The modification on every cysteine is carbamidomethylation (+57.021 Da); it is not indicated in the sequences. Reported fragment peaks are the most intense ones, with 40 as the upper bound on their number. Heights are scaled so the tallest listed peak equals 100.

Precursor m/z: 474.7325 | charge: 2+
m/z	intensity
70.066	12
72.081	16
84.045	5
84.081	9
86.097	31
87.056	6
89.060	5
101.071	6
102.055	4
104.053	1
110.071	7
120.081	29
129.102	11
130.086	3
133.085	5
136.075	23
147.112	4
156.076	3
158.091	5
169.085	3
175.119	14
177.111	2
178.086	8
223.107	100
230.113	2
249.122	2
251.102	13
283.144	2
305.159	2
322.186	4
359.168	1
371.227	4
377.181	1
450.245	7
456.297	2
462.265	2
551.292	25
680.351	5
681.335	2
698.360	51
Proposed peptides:
- SYFTQFR (confident, 99%)
Chemical formula: C45H61N11O12 | Monoisotopic mass: 947.4501 Da | Intensity explained: 68% | Backbone bonds with an ion: 5 of 6 | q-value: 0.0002 | Protein: PX domain-containing protein kinase-like protein (Pxk, Q8BX57) | Location: 319-325 | Protein's organism: Mus musculus | Measured neutral mass: 947.450 Da | Order taken from the database: S1-Y2
Ions assigned:
| m/z | ion |
|---|---|
| 175.119 | y(1) |
| 322.186 | y(2) |
| 450.245 | y(3) |
| 551.292 | y(4) |
| 698.360 | y(5) |
| 251.102 | b(2) |
| 158.091 | y(1)-NH3 |
| 305.159 | y(2)-NH3 |
| 680.351 | y(5)-H2O |
| 681.335 | y(5)-NH3 |
| 223.107 | a(2) |
| 230.113 | internal TQ |
| 249.122 | internal FT |
| 359.168 | internal FTQ-H2O |
| 377.181 | internal FTQ |
| 84.045 | Q-NH3 immonium |
| 101.071 | Q immonium |
| 120.081 | F immonium |
| 136.075 | Y immonium |

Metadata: Organism(s): Mus musculus. Sample details: strain: Pkd1 flox/flox; Pax8rtTA; TetOCre; material: primary kidney cell culture; extract: anti-Anks3 immunoprecipitate, 75 kDa gel band. Digestion of the proteins employed trypsin. Instrument: Q Exactive Plus.